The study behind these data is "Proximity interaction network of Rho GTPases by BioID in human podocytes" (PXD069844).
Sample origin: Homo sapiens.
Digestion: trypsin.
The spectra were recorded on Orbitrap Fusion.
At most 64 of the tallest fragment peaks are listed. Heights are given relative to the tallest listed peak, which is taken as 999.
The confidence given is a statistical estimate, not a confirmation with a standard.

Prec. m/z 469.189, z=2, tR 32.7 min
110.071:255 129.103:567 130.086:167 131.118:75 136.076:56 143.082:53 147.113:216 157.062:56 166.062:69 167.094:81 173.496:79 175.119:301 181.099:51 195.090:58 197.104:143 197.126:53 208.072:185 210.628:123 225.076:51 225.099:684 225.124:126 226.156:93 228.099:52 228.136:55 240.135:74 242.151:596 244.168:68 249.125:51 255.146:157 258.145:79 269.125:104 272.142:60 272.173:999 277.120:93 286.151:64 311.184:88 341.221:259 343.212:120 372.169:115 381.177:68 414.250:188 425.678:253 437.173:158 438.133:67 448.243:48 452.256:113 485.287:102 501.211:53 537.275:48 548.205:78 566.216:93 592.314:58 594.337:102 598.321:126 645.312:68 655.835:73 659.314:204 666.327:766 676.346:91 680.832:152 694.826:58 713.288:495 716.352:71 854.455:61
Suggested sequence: SHFEC(+58.01)EK (very high)
Modified residues: carboxymethylation on C5 | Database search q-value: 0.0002 | Protein match: Tight junction protein 2 (TJP2, Q9UDY2) | Protein positions: 611-617 | Order not fixed by the main ion series: C5-E6
What each peak is: 110.071 -> immonium H, 129.103 -> y1-H2O, 130.086 -> y1-NH3, 147.113 -> y1, 197.104 -> a2, 225.099 -> b2, 258.145 -> y2-H2O, 372.169 -> b3, 425.678 -> y6++, 437.173 -> y3, 438.133 -> internal FEC(+58.01), 501.211 -> b4, 548.205 -> y4-H2O, 566.216 -> y4, 713.288 -> y5